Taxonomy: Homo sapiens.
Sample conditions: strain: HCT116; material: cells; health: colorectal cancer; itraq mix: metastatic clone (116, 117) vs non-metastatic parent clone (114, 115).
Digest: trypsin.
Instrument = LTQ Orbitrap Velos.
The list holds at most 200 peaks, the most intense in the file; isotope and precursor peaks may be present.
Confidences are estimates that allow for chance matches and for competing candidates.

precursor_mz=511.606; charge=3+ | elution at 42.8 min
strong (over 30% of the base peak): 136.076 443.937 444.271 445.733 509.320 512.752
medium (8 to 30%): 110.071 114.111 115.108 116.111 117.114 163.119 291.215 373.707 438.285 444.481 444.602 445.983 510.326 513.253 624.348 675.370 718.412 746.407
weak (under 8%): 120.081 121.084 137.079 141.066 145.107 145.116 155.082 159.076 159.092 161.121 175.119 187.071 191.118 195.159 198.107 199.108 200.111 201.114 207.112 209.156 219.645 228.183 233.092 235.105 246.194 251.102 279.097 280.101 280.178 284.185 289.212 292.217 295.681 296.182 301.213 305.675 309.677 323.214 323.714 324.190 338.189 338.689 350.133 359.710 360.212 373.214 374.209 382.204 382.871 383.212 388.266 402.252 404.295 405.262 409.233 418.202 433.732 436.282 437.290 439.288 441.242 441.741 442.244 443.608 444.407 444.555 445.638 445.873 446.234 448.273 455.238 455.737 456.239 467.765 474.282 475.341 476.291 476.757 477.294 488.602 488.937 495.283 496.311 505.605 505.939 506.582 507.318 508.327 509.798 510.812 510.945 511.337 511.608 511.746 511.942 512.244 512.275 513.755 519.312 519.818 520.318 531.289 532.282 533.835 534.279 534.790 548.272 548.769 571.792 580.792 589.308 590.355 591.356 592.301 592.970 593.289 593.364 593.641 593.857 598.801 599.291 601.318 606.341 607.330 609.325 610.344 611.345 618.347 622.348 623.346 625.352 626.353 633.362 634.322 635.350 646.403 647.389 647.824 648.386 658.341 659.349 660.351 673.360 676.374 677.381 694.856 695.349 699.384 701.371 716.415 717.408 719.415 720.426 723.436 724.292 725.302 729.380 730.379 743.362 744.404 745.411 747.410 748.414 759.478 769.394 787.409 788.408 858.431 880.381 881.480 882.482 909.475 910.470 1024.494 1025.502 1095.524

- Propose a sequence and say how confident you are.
  1) [iTRAQ4plex]-RPGYGAYDAFK[iTRAQ4plex] 0.99

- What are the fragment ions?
  114.111 (tag reporter), 115.108 (tag reporter), 116.111 (tag reporter), 117.114 (tag reporter), 120.081 (imm. F), 121.084 (imm. F 13C), 136.076 (imm. Y), 137.079 (imm. Y 13C), 145.107 (cleaved tag), 155.082 (internal-PG), 159.076 (internal-DA-CO), 187.071 (internal-DA), 207.112 (internal-AY-CO), 219.645 (y2++), 235.105 (internal-AY), 251.102 (internal-YD-CO), 279.097 (internal-YD), 280.101 (internal-YD 13C), 291.215 (y1), 292.217 (y1 13C), 301.213 (b1), 309.677 (b4++), 338.189 (b5++), 338.689 (b5++ 13C), 350.133 (internal-AYD), 373.707 (b6++), 374.209 (b6++ 13C), 438.285 (y2), 439.288 (y2 13C), 455.238 (b7++), 455.737 (b7++ 13C), 456.239 (b7++ 13C2), 505.605 (p-H2O+++), 505.939 (p-H2O+++ 13C), 509.320 (y3), 510.326 (y3 13C), 511.337 (y3 13C2), 511.608 (p+++), 511.942 (p+++ 13C), 512.275 (p+++ 13C2), 548.272 (b9++), 548.769 (b9++ 13C), 590.355 (a4), 591.356 (a4 13C), 601.318 (b4-NH3), 606.341 (y4-H2O), 618.347 (b4), 624.348 (y4), 625.352 (y4 13C), 626.353 (y4 13C2), 658.341 (b5-NH3), 659.349 (b5-NH3 13C), 660.351 (b5-NH3 13C2), 675.370 (b5), 676.374 (b5 13C), 677.381 (b5 13C2), 718.412 (a6), 719.415 (a6 13C), 720.426 (a6 13C2), 729.380 (b6-NH3), 730.379 (b6-NH3 13C), 746.407 (b6), 747.410 (b6 13C), 748.414 (b6 13C2), 769.394 (y5-H2O), 787.409 (y5), 788.408 (y5 13C), 881.480 (a7), 882.482 (a7 13C), 909.475 (b7), 910.470 (b7 13C), 1024.494 (b8), 1025.502 (b8 13C), 1095.524 (b9)